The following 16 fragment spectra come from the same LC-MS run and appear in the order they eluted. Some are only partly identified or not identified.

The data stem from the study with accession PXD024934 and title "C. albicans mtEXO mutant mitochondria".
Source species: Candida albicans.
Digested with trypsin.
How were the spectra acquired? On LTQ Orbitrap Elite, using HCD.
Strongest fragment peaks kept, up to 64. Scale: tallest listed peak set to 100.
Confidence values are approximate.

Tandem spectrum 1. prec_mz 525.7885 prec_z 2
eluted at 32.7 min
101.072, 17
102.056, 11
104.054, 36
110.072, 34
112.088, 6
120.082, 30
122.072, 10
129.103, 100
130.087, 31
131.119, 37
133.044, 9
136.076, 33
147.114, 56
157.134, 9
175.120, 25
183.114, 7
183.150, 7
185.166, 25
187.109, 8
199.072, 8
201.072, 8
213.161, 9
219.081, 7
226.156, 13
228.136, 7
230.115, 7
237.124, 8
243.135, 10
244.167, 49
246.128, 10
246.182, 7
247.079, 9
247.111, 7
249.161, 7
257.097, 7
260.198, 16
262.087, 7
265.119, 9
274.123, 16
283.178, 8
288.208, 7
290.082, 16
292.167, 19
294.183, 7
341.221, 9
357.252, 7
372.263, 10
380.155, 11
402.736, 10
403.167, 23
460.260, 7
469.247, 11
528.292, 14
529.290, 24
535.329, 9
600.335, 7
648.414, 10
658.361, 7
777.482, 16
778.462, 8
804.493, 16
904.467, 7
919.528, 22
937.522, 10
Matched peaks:
| m/z | ion |
|---|---|
| 102.056 | imm E |
| 129.103 | y1-18 |
| 130.087 | y1-17 |
| 133.044 | imm C(cam) |
| 136.076 | imm Y |
| 147.114 | y1 |
| 226.156 | y2-18 |
| 244.167 | y2 |
| 246.128 | a2 |
| 274.123 | b2 |
| 372.263 | y3 |
| 403.167 | b3 |
| 469.247 | y7^2+ |
| 535.329 | y4 |
| 648.414 | y5 |
| 904.467 | b7 |
Interpretation: LC(cam)ELYKPK (confidence 0.99)
Bonds covered: 7 of 7; Precursor neutral mass: 1049.562 Da

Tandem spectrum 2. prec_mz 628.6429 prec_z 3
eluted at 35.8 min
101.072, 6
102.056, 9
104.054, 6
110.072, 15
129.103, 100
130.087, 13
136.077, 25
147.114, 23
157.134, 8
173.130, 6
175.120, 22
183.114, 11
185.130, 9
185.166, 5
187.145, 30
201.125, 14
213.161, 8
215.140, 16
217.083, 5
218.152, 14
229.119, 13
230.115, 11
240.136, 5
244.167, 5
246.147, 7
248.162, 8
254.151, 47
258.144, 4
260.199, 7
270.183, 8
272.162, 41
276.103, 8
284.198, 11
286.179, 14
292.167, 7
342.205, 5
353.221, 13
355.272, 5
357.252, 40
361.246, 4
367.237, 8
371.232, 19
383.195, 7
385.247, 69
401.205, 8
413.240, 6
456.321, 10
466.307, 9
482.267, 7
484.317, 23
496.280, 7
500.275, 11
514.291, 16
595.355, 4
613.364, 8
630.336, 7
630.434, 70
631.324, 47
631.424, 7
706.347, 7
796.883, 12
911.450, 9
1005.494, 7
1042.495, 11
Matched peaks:
| m/z | ion |
|---|---|
| 102.056 | imm E |
| 104.054 | imm M |
| 129.103 | y1-18 |
| 130.087 | y1-17 |
| 136.077 | imm Y |
| 147.114 | y1 |
| 201.125 | y2-17 |
| 218.152 | y2 |
| 292.167 | b2 |
| 706.347 | y6 |
| 796.883 | y14^2+ |
| 1005.494 | y9 |
Interpretation: YKSENEKGEIMEVEAK (confidence 0.90)
Bonds covered: 5 of 15; Precursor neutral mass: 1882.907 Da

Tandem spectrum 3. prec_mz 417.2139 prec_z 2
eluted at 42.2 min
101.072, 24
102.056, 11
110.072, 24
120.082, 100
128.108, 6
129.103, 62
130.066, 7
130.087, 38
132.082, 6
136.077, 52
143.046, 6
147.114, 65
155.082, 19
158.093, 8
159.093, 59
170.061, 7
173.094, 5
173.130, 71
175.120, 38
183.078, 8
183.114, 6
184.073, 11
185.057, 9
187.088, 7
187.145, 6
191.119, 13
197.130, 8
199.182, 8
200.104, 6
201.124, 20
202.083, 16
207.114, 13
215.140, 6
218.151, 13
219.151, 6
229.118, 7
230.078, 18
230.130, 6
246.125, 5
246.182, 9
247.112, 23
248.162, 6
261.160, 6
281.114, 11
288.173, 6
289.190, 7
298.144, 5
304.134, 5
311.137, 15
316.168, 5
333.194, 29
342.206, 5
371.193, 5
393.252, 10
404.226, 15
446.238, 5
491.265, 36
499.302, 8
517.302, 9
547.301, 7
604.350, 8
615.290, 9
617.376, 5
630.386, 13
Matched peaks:
| m/z | ion |
|---|---|
| 129.103 | y1-18 |
| 130.087 | y1-17 |
| 147.114 | y1 |
| 159.093 | imm W |
| 202.083 | a2 |
| 230.078 | b2 |
| 316.168 | y2-17 |
| 333.194 | y2 |
| 491.265 | y4 |
| 604.350 | y5 |
Interpretation: NDISAWK (confidence 0.99)
Bonds covered: 4 of 6; Precursor neutral mass: 832.413 Da

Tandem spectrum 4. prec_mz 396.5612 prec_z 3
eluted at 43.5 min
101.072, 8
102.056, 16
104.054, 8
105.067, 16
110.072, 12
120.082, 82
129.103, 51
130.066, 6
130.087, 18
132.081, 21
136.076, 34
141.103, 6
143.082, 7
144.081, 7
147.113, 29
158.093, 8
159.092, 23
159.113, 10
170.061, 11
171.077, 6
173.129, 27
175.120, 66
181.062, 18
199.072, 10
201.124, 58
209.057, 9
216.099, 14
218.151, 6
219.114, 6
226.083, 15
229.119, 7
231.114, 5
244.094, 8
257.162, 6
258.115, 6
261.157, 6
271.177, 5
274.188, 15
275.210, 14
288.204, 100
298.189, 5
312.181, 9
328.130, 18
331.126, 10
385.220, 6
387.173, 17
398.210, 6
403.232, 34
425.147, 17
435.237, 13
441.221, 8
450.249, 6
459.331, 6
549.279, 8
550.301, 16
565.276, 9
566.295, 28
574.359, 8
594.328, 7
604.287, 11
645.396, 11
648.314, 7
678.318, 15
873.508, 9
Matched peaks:
| m/z | ion |
|---|---|
| 101.072 | imm Q |
| 129.103 | y1-18 |
| 130.087 | y1-17 |
| 147.113 | y1 |
| 159.113 | a2 |
| 275.210 | y2 |
| 459.331 | y4 |
| 574.359 | y5 |
| 645.396 | y6 |
| 873.508 | y8 |
Interpretation: VSQDLADAIKK (confidence 0.90)
Bonds covered: 6 of 10; Precursor neutral mass: 1186.662 Da

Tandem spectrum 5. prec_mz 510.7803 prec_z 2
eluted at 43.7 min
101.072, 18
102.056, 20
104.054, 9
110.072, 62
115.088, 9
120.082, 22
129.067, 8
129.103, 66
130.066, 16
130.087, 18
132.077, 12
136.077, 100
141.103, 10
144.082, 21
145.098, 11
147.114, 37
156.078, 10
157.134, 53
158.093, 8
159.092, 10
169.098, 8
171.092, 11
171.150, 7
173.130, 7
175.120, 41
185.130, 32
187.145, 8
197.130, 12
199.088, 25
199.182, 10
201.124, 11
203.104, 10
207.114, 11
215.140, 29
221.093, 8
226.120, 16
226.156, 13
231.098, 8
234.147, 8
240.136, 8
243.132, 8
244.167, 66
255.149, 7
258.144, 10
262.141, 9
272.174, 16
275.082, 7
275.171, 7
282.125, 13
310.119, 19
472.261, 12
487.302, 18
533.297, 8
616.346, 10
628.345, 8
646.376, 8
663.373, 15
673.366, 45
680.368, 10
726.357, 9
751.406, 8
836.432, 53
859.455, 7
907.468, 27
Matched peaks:
| m/z | ion |
|---|---|
| 101.072 | imm Q |
| 102.056 | imm E |
| 136.077 | imm Y |
| 157.134 | a2 |
| 158.093 | y1-17 |
| 175.120 | y1 |
| 185.130 | b2 |
| 487.302 | y4 |
| 616.346 | y5 |
| 673.366 | y6 |
| 836.432 | y7 |
| 907.468 | y8 |
Interpretation: IAYGEAIQR (confidence 0.99)
Bonds covered: 6 of 8; Precursor neutral mass: 1019.546 Da

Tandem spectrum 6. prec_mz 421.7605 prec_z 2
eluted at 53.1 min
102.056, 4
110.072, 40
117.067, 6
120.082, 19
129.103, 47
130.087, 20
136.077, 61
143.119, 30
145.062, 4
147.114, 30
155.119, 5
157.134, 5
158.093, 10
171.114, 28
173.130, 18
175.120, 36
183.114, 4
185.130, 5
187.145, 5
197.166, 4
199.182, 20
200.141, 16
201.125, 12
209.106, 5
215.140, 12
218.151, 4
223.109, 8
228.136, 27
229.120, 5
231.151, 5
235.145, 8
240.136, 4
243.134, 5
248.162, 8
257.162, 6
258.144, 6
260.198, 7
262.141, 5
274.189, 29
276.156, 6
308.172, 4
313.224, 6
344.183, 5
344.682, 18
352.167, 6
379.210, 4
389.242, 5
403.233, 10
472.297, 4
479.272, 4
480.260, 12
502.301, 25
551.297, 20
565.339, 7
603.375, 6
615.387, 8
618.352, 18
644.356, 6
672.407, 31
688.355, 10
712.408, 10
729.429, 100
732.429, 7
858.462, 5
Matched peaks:
| m/z | ion |
|---|---|
| 102.056 | imm E |
| 143.119 | a2 |
| 158.093 | y1-17 |
| 171.114 | b2 |
| 175.120 | y1 |
| 200.141 | a3 |
| 201.125 | internal VE-28 |
| 228.136 | b3 |
| 229.120 | internal VE |
| 257.162 | y2-17 |
| 274.189 | y2 |
| 403.233 | y3 |
| 502.301 | y4 |
| 615.387 | y5 |
| 672.407 | y6 |
| 712.408 | y7-17 |
| 729.429 | y7 |
Interpretation: IGGLVEVR (confidence 0.99)
Bonds covered: 7 of 7; Precursor neutral mass: 841.506 Da

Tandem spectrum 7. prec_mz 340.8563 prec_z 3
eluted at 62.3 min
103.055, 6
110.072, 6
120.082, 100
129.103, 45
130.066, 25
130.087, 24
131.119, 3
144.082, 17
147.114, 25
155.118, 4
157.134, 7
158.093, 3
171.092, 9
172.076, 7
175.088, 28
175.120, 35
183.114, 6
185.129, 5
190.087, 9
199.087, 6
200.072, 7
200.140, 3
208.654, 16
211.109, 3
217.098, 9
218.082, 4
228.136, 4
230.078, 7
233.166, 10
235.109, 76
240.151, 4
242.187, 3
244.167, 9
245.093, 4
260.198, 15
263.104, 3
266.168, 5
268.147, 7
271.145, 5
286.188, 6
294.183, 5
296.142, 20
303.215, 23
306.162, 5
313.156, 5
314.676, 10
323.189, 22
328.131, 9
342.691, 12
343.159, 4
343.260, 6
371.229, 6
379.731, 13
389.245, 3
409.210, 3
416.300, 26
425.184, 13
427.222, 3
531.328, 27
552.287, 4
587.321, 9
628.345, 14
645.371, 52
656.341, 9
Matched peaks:
| m/z | ion |
|---|---|
| 120.082 | imm F |
| 158.093 | y1-17 |
| 175.120 | y1 |
| 200.140 | y3-17^2+ |
| 208.654 | y3^2+ |
| 228.136 | internal IN |
| 230.078 | internal ND |
| 235.109 | a2 |
| 242.187 | internal LK |
| 245.093 | b2-18 |
| 263.104 | b2 |
| 266.168 | y4^2+ |
| 286.188 | y2-17 |
| 303.215 | y2 |
| 314.676 | y5-17^2+ |
| 323.189 | y5^2+ |
| 379.731 | y6^2+ |
| 416.300 | y3 |
| 531.328 | y4 |
| 628.345 | y5-17 |
| 645.371 | y5 |
Interpretation: DFINDLKR (confidence 0.99)
Bonds covered: 6 of 7; Precursor neutral mass: 1019.547 Da

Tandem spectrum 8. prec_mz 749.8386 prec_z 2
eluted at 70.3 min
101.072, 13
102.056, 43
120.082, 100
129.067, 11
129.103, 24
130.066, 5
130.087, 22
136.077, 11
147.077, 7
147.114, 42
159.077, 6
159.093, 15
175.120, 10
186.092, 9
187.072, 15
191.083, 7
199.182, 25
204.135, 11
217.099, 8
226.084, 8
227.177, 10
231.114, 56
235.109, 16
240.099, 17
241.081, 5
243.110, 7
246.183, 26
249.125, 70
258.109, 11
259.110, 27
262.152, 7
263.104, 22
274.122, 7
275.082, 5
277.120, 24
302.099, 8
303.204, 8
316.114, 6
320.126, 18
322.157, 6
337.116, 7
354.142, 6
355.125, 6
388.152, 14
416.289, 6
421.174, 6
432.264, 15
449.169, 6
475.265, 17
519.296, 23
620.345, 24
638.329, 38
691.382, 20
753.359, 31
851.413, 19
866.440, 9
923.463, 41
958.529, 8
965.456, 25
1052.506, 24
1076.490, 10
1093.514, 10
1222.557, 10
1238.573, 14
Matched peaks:
| m/z | ion |
|---|---|
| 101.072 | imm Q |
| 102.056 | a1 |
| 120.082 | imm F |
| 129.103 | y1-18 |
| 130.087 | y1-17 |
| 147.114 | y1 |
| 159.093 | imm W |
| 240.099 | internal EQ-18 |
| 243.110 | internal QN |
| 246.183 | y2 |
| 249.125 | a2 |
| 258.109 | internal EQ |
| 259.110 | b2-18 |
| 274.122 | internal SW |
| 275.082 | internal NC(cam) |
| 277.120 | b2 |
| 388.152 | b3-18 |
| 432.264 | y3 |
| 519.296 | y4 |
| 620.345 | y5 |
| 691.382 | y6 |
| 851.413 | y7 |
| 965.456 | y8 |
| 1076.490 | y9-17 |
| 1093.514 | y9 |
| 1222.557 | y10 |
Interpretation: EFEQNC(cam)ATSWVK (confidence 0.99)
Bonds covered: 10 of 11; Precursor neutral mass: 1497.663 Da
Probably mixed in: FDGEEGLDYGGVSR/2 at m/z 750.84, with y1 175.120, y2 262.152, b2 263.104, b3 320.126, b4 449.169, y5 475.265, y6 638.329, y7 753.359, y8 866.440, y9 923.463, y10 1052.506, y12 1238.573

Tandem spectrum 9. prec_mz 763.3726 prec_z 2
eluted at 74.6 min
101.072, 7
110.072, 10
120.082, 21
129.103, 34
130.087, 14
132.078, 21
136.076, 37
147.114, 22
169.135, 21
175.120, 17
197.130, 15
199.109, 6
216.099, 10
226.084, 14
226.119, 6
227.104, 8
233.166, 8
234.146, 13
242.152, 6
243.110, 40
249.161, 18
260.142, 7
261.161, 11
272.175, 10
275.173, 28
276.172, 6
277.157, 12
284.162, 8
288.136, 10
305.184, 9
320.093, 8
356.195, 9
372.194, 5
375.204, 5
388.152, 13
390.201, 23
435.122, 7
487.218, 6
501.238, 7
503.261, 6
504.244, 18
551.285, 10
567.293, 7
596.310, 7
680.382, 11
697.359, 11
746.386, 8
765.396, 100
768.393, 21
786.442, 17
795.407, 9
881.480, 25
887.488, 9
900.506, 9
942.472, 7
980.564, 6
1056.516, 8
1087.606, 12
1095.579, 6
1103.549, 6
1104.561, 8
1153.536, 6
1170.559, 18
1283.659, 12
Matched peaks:
| m/z | ion |
|---|---|
| 101.072 | imm Q |
| 120.082 | imm F |
| 136.076 | imm Y |
| 175.120 | y1 |
| 226.084 | b2-17 |
| 243.110 | b2 |
| 276.172 | y2 |
| 356.195 | b3 |
| 567.293 | y4 |
| 680.382 | y5 |
| 697.359 | y11-18^2+ |
| 795.407 | y6 |
| 942.472 | y7 |
| 1056.516 | y8 |
| 1153.536 | y9-17 |
| 1170.559 | y9 |
| 1283.659 | y10 |
Interpretation: NQINNFDIQYTR (confidence 0.90)
Bonds covered: 9 of 11; Precursor neutral mass: 1524.731 Da

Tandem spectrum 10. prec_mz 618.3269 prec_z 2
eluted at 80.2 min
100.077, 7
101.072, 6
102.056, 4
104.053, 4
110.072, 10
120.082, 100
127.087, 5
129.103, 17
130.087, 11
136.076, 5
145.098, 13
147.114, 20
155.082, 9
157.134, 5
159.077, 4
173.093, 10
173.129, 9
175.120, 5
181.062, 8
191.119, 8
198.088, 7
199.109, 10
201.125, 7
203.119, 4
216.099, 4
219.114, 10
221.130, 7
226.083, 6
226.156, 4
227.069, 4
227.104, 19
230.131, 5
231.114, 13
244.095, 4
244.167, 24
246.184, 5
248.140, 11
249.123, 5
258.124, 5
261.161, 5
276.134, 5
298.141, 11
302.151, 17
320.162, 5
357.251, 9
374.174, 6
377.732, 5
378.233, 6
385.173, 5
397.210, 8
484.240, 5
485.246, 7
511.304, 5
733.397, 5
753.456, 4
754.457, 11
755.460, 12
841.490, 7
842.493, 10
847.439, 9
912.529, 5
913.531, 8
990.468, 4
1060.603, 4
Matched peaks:
| m/z | ion |
|---|---|
| 101.072 | a1 |
| 102.056 | imm E |
| 104.053 | imm M |
| 120.082 | imm F |
| 129.103 | y1-18 |
| 130.087 | y1-17 |
| 147.114 | y1 |
| 246.184 | y2 |
| 248.140 | a2 |
| 258.124 | b2-18 |
| 276.134 | b2 |
| 485.246 | b4-18 |
| 733.397 | y7 |
| 847.439 | y8 |
| 990.468 | b9 |
Interpretation: QFINGMAEVVK (confidence 0.99)
Bonds covered: 5 of 10; Precursor neutral mass: 1234.639 Da

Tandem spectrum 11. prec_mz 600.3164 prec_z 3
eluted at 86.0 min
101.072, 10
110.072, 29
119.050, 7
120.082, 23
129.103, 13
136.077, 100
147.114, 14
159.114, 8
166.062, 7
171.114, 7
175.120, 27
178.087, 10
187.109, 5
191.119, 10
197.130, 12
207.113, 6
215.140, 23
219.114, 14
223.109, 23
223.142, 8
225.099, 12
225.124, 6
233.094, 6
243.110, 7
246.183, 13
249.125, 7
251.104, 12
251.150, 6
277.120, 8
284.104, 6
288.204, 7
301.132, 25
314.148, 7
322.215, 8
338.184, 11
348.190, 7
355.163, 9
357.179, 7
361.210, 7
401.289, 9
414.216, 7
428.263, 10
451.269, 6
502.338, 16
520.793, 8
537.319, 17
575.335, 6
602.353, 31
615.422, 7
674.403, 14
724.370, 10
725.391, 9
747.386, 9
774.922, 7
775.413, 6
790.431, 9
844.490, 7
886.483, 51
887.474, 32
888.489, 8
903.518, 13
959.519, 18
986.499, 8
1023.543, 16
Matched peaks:
| m/z | ion |
|---|---|
| 101.072 | imm Q |
| 110.072 | imm H |
| 120.082 | imm F |
| 136.077 | imm Y |
| 175.120 | y1 |
| 223.109 | a2 |
| 233.094 | b2-18 |
| 251.104 | b2 |
| 314.148 | internal ANQ |
| 428.263 | y4 |
| 575.335 | y5 |
| 674.403 | y6 |
| 725.391 | y13^2+ |
| 774.922 | y14^2+ |
| 886.483 | y8 |
| 1023.543 | y9 |
Interpretation: YSVANQLHPDVFPGVR (confidence 0.99)
Bonds covered: 8 of 15; Precursor neutral mass: 1797.927 Da

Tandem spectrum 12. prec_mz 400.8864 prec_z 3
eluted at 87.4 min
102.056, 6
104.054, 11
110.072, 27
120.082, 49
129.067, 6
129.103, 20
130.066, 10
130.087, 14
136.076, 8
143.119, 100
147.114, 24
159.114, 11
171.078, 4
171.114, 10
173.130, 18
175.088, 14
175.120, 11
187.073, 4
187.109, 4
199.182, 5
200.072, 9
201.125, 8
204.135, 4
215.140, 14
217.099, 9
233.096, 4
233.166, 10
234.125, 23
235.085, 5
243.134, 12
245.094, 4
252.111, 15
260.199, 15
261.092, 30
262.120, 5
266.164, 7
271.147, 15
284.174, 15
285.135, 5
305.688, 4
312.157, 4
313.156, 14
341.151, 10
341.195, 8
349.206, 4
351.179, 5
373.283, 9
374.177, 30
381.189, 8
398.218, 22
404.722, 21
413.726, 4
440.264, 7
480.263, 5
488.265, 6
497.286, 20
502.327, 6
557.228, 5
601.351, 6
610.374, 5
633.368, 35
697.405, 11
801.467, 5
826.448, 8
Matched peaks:
| m/z | ion |
|---|---|
| 102.056 | imm E |
| 110.072 | imm H |
| 120.082 | imm F |
| 129.103 | y1-18 |
| 130.087 | y1-17 |
| 147.114 | y1 |
| 234.125 | a2 |
| 245.094 | b2-17 |
| 262.120 | b2 |
| 266.164 | y2-18 |
| 284.174 | y2 |
| 305.688 | y5^2+ |
| 349.206 | y6^2+ |
| 351.179 | internal VNH |
| 381.189 | y3-17 |
| 398.218 | y3 |
| 404.722 | y7-18^2+ |
| 413.726 | y7^2+ |
| 480.263 | y4-17 |
| 497.286 | y4 |
| 610.374 | y5 |
| 697.405 | y6 |
| 826.448 | y7 |
Interpretation: NFIESLVNHK (confidence 0.99)
Bonds covered: 8 of 9; Precursor neutral mass: 1199.637 Da

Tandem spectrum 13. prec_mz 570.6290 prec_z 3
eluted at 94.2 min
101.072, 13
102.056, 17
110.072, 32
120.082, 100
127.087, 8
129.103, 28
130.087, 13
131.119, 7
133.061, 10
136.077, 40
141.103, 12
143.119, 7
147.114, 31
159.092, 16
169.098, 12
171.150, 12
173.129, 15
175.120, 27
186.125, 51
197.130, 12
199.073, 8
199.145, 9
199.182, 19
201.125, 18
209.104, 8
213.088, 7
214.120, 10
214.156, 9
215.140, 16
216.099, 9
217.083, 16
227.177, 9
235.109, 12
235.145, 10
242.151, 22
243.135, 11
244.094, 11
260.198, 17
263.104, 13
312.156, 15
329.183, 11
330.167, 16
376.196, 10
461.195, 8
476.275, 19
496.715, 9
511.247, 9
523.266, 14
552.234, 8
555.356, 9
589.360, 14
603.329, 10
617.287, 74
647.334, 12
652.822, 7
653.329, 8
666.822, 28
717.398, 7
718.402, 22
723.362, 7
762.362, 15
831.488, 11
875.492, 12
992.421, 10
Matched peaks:
| m/z | ion |
|---|---|
| 102.056 | imm E |
| 110.072 | imm H |
| 129.103 | y1-18 |
| 130.087 | y1-17 |
| 147.114 | y1 |
| 159.092 | imm W |
| 186.125 | a2 |
| 214.120 | b2 |
Interpretation: NVTDLVAHANVENWK (confidence 0.55); alternatively ENSIFTNVSELELSK (confidence 0.20)
Precursor neutral mass: 1708.865 Da

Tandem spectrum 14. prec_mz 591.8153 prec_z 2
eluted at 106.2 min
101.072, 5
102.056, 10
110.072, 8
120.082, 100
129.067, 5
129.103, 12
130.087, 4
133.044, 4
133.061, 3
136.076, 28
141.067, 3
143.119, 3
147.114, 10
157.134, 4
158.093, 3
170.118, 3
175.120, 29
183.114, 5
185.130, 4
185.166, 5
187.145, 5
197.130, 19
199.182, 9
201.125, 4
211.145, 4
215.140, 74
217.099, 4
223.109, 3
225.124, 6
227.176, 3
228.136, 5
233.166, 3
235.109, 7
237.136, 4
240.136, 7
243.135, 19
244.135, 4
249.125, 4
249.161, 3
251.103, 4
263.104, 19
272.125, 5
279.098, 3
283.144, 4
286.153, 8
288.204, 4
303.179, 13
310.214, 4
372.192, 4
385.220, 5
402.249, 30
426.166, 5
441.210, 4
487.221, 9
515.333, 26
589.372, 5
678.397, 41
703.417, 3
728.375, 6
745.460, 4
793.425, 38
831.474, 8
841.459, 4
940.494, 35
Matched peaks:
| m/z | ion |
|---|---|
| 101.072 | imm Q |
| 102.056 | a1 |
| 120.082 | imm F |
| 136.076 | imm Y |
| 158.093 | y1-17 |
| 175.120 | y1 |
| 215.140 | a2 |
| 225.124 | b2-18 |
| 228.136 | internal VQ |
| 235.109 | internal FD-28 |
| 243.135 | b2 |
| 251.103 | internal DY-28 |
| 263.104 | internal FD |
| 279.098 | internal DY |
| 286.153 | y2-17 |
| 303.179 | y2 |
| 372.192 | b3-18 |
| 385.220 | y3-17 |
| 402.249 | y3 |
| 426.166 | internal FDY |
| 487.221 | b4-18 |
| 515.333 | y4 |
| 678.397 | y5 |
| 793.425 | y6 |
| 940.494 | y7 |
Interpretation: ELFDYIVQR (confidence 0.99)
Bonds covered: 7 of 8; Precursor neutral mass: 1181.616 Da

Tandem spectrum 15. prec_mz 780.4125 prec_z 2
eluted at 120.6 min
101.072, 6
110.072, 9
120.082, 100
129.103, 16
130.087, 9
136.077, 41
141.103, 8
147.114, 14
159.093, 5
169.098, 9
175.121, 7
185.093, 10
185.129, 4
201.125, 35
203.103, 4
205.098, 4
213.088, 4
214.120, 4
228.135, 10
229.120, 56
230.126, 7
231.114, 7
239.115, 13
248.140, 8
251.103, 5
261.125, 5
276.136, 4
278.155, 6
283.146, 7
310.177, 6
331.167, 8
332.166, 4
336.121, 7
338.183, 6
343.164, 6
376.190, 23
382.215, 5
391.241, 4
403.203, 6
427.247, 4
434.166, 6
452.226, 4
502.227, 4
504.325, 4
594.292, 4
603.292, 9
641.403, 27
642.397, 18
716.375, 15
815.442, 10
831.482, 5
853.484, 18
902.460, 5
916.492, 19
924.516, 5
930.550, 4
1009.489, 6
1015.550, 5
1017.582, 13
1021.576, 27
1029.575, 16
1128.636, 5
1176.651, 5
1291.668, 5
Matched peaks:
| m/z | ion |
|---|---|
| 120.082 | imm F |
| 129.103 | y1-18 |
| 130.087 | y1-17 |
| 136.077 | imm Y |
| 141.103 | internal PA-28 |
| 147.114 | y1 |
| 169.098 | internal PA |
| 185.093 | internal PD-28 |
| 201.125 | a2 |
| 213.088 | internal PD |
| 229.120 | b2 |
| 261.125 | internal YP |
| 332.166 | internal YPA |
| 376.190 | b3 |
| 427.247 | y8^2+ |
| 594.292 | internal PDPNGL |
| 641.403 | y6 |
| 853.484 | y8 |
| 924.516 | y9 |
| 1021.576 | y10 |
Interpretation: DLFYPAPDPNGLIK (confidence 0.99)
Bonds covered: 7 of 13; Precursor neutral mass: 1558.810 Da

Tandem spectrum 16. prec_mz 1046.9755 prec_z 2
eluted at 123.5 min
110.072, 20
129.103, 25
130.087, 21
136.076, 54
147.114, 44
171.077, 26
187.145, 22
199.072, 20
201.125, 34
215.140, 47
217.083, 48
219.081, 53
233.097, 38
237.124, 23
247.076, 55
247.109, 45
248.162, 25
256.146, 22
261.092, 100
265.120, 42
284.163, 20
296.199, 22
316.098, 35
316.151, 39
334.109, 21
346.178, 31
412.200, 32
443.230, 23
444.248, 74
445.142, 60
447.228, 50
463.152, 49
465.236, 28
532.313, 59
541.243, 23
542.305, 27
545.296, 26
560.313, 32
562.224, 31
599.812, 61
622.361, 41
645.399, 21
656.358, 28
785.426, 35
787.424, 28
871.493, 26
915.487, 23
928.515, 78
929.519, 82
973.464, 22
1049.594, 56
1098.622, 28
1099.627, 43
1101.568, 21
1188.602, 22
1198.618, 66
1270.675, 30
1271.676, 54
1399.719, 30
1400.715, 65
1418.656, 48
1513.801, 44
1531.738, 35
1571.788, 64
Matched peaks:
| m/z | ion |
|---|---|
| 129.103 | y1-18 |
| 130.087 | y1-17 |
| 136.076 | imm Y |
| 147.114 | y1 |
| 219.081 | a2 |
| 247.076 | b2 |
| 248.162 | y2 |
| 316.098 | b3-18 |
| 316.151 | internal SEV |
| 334.109 | b3 |
| 445.142 | b4-18 |
| 463.152 | b4 |
| 562.224 | b5 |
| 622.361 | y6 |
| 785.426 | y7 |
| 1188.602 | y12 |
| 1418.656 | y14 |
| 1531.738 | y15 |
Interpretation: DMSEVIDDGSSTAYGGFLTK (confidence 0.98)
Bonds covered: 10 of 19; Precursor neutral mass: 2091.936 Da
Probably mixed in: YTVTLIEGDGIGPEISQAVK/2 at m/z 1045.56, with b2 265.120, b4 465.236, y5 532.313, y6 645.399, y8 871.493, y9 928.515, y11 1098.622, y13 1270.675, y14 1399.719